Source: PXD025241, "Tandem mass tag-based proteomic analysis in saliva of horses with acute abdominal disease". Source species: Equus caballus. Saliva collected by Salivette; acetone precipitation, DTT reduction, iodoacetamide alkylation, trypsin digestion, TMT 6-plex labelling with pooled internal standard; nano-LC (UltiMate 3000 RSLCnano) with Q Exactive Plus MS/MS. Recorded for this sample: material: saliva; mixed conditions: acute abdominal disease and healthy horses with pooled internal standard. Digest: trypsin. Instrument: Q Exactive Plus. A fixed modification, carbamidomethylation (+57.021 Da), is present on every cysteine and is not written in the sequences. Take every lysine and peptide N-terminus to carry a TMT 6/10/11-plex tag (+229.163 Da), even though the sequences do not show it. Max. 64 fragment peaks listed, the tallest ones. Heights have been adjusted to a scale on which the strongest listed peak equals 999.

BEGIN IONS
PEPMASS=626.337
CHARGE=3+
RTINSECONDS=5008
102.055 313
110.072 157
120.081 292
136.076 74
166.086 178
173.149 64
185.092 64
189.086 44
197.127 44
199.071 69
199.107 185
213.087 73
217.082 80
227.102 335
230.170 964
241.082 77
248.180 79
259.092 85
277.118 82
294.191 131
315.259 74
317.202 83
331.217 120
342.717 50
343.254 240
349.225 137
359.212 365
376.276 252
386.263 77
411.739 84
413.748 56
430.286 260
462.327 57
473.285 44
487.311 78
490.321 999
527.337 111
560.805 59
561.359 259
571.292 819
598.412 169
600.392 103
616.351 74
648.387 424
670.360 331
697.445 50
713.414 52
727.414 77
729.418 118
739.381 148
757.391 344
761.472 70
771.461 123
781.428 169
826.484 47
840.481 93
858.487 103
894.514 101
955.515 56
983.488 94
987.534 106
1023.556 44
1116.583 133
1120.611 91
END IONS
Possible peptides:
1) EPDVSPEIKEEF | tentative, 50%
2) EPDVSPELKEEF | tentative, 50%
Measured neutral mass: 1875.989 Da
Fragment annotation, assuming the first:
  102.055 imm E
  120.081 imm F
  166.086 y1
  230.170 whole tag
  277.118 y2-H2O
  331.217 a1
  359.212 b1
  560.805 y7²⁺
  571.292 b3
  600.392 int. EIK
  616.351 int. KEE
  670.360 b4
  697.445 int. PEIK
  727.414 b9²⁺
  739.381 b5-H2O
  757.391 b5
  781.428 y4
  826.484 int. PEIKE
  894.514 y5
  983.488 b7
  1023.556 y6
  1120.611 y7